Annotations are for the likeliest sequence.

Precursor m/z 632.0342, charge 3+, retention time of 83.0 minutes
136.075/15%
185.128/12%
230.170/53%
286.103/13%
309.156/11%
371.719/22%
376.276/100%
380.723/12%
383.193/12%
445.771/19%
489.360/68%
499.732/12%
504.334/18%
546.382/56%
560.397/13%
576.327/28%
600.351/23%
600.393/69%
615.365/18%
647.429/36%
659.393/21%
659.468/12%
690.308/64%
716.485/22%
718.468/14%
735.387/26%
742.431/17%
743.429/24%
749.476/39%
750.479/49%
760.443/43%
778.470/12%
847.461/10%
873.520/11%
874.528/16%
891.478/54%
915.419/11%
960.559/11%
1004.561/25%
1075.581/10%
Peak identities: 376.276 [y1 +K(+229.16)], 489.360 [y2 +L], 560.397 [y3 +A], 647.429 [y4 +S], 718.468 [y5 +A], 659.393 [b4], 760.443 [b5 +T], 873.520 [b6 +I], 960.559 [b7 +S], 1075.581 [b8 +D], 742.431 [b5-H2O], 230.170 [cleaved tag]
Assignment: (+229.16)-TQTVTISDTASALK(+229.16)
Posterior probability: 0.99
PTMs: a TMT 6/10/11-plex tag on the N-terminus and a TMT 6/10/11-plex tag on K14 | Elemental formula: C76[13C]8H146N18[15N]2O28 | Precursor mass error: -0.9 ppm | Intensity explained: 36%
Likely co-fragmented peptide: (+229.16)-ANC(+57.02)DPQTYGIGLK(+229.16) [z=3] - 546.382 [y3], 659.468 [y4], 690.308 [b4], 716.485 [y5], 915.419 [b6]

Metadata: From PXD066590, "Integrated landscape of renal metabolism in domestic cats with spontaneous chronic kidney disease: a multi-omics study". Source species: Felis catus. Sample conditions: material: kidney medulla. The proteins were cleaved with trypsin. Recorded on Orbitrap Fusion Lumos.